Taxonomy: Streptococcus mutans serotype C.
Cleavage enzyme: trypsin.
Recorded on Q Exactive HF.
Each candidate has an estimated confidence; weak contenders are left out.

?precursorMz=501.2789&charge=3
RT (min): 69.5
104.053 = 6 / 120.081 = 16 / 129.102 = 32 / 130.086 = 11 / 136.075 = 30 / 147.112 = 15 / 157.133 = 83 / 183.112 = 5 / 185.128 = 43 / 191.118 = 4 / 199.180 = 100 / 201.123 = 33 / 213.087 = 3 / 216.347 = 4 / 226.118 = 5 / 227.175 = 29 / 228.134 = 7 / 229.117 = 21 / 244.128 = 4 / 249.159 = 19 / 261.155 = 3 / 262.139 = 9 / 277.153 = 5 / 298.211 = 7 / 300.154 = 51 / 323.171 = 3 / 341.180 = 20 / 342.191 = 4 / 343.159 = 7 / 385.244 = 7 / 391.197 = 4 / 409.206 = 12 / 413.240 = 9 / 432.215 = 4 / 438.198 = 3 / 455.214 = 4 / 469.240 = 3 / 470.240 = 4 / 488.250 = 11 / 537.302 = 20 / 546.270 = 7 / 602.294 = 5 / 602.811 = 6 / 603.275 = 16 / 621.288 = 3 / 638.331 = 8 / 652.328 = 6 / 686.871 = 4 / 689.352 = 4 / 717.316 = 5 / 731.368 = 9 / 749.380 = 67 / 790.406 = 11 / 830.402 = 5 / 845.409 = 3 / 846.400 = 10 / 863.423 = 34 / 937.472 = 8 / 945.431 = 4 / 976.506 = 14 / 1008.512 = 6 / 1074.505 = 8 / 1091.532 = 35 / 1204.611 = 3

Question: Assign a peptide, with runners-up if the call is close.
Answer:
1. IIAIDINPDKFDK [0.99]

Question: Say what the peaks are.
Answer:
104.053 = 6 n/a / 120.081 = 16 imm. F / 129.102 = 32 y1-H2O / 130.086 = 11 y1-NH3 / 136.075 = 30 n/a / 147.112 = 15 y1 / 157.133 = 83 int IA-CO / 183.112 = 5 n/a / 185.128 = 43 int IA / 191.118 = 4 n/a / 199.180 = 100 a2 / 201.123 = 33 int ID-CO / 213.087 = 3 int PD / 216.347 = 4 n/a / 226.118 = 5 n/a / 227.175 = 29 b2 / 228.134 = 7 int IN / 229.117 = 21 int ID / 244.128 = 4 y2-H2O / 249.159 = 19 n/a / 261.155 = 3 n/a / 262.139 = 9 y2 / 277.153 = 5 n/a / 298.211 = 7 b3 / 300.154 = 51 int AID / 323.171 = 3 n/a / 341.180 = 20 int PDK / 342.191 = 4 n/a / 343.159 = 7 int DIN / 385.244 = 7 n/a / 391.197 = 4 y3-H2O / 409.206 = 12 y3 / 413.240 = 9 int IAID / 432.215 = 4 y7++ / 438.198 = 3 n/a / 455.214 = 4 n/a / 469.240 = 3 n/a / 470.240 = 4 n/a / 488.250 = 11 int PDKF / 537.302 = 20 y4 / 546.270 = 7 y9++ / 602.294 = 5 n/a / 602.811 = 6 y10++ / 603.275 = 16 int PDKFD / 621.288 = 3 n/a / 638.331 = 8 y11++ / 652.328 = 6 y5 / 686.871 = 4 n/a / 689.352 = 4 n/a / 717.316 = 5 n/a / 731.368 = 9 y6-H2O / 749.380 = 67 y6 / 790.406 = 11 n/a / 830.402 = 5 n/a / 845.409 = 3 y7-H2O / 846.400 = 10 y7-NH3 / 863.423 = 34 y7 / 937.472 = 8 n/a / 945.431 = 4 n/a / 976.506 = 14 y8 / 1008.512 = 6 n/a / 1074.505 = 8 y9-NH3 / 1091.532 = 35 y9 / 1204.611 = 3 y10